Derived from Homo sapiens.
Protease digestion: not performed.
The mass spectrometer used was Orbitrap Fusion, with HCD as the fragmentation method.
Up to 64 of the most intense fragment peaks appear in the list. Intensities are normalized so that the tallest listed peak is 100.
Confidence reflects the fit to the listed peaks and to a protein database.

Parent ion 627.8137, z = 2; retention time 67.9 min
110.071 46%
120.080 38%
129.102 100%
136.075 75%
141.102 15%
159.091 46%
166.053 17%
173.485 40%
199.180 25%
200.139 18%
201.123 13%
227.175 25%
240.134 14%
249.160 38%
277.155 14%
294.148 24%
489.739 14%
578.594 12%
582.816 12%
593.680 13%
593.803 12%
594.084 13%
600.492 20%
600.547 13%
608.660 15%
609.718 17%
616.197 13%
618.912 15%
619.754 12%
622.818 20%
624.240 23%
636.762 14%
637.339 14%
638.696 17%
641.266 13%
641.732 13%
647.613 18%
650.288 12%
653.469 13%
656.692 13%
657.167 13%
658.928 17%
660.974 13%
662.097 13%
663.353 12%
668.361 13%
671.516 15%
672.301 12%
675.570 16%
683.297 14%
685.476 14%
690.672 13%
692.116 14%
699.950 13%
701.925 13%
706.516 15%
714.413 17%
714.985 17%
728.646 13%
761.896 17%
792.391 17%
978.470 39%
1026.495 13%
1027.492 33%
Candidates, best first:
1. YLWEQLQKM(+15.99), probability 0.99
PTMs: oxidation on M9 | Formula: C58H87N13O16S | Calculated monoisotopic mass: 1253.6114 Da | Precursor error: +1.1 ppm | Bonds covered: 5 of 8 | Protein: Mediator of RNA polymerase II transcription subunit 12 (MED12, Q93074) | Residues: 193-201 | Neutral mass: 1253.613 Da | Residues whose order the peaks leave open: Y1-L2, Q5-Q7
Matched peaks:
| m/z | ion |
|---|---|
| 166.05 | y1 |
| 294.15 | y2 |
| 663.35 | y5 |
| 792.39 | y6 |
| 978.47 | y7 |
| 489.74 | y7++ |
| 277.16 | b2 |
| 249.16 | a2 |
| 136.08 | immonium Y |
| 159.09 | immonium W |